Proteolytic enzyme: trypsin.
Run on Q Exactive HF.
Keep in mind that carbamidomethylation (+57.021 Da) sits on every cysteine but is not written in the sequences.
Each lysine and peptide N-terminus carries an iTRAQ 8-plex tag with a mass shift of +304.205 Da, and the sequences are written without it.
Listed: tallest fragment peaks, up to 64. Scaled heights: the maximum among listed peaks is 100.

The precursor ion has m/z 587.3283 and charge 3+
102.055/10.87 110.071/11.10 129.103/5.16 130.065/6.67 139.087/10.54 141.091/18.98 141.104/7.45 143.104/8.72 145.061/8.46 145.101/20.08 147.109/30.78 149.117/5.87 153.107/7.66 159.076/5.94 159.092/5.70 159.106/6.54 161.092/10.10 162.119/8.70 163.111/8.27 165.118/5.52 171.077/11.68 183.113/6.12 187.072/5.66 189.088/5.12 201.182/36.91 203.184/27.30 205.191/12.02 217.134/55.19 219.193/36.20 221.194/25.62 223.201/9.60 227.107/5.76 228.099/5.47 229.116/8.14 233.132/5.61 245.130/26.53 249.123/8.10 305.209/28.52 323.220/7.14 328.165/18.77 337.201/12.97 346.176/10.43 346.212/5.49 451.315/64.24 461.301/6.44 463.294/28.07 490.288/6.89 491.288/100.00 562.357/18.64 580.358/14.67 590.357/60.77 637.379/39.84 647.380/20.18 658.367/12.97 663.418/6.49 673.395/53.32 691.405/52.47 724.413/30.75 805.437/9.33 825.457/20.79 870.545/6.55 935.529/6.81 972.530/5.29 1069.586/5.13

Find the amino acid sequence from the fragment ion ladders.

Precursor m/z = 587.3283, charge = 3+, neutral mass = 1758.963 Da.

Reading from the C-terminal end, the y series starts at water plus a proton (19.018):
y1 451.315: +432.297 = K(+304.21)
y2 580.358: +129.043 = E
y3 637.379: +57.021 = G
y4 724.413: +87.034 = S
y5 825.457: +101.044 = T
y6 972.530: +147.073 = F
y7 1069.586: +97.056 = P
Last y -> MH+ (whole peptide): 690.38 = residues left unassigned

Starting from a proton (1.007), the b series reads from the N-terminus:
b1 491.288: +490.281 = W with the terminal +304.21
b2 590.357: +99.069 = V
b3 691.405: +101.048 = T
b5 935.529: +244.124 = a gap (could be F + P, or L/I + M, in either order)

The peptide that matches is WVTPFTSGEK, with a calculated mass of 1758.977 Da.

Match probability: 0.99
Peak identities: 451.315 is y1, 580.358 is y2, 637.379 is y3, 724.413 is y4, 825.457 is y5, 972.530 is y6, 1069.586 is y7, 491.288 is b1, 590.357 is b2, 691.405 is b3, 935.529 is b5, 673.395 is b3-H2O, 463.294 is a1, 562.357 is a2, 663.418 is a3, 145.061 is int SG, 159.076 is int GE-CO, 161.092 is int TS-CO, 171.077 is int TS-H2O, 187.072 is int GE, 189.088 is int TS, 217.134 is int PF-CO, 245.130 is int PF, 249.123 is int FT, 328.165 is int TPF-H2O, 346.176 is int TPF, 102.055 is Imm-E, 159.092 is Imm-W, 305.209 is intact tag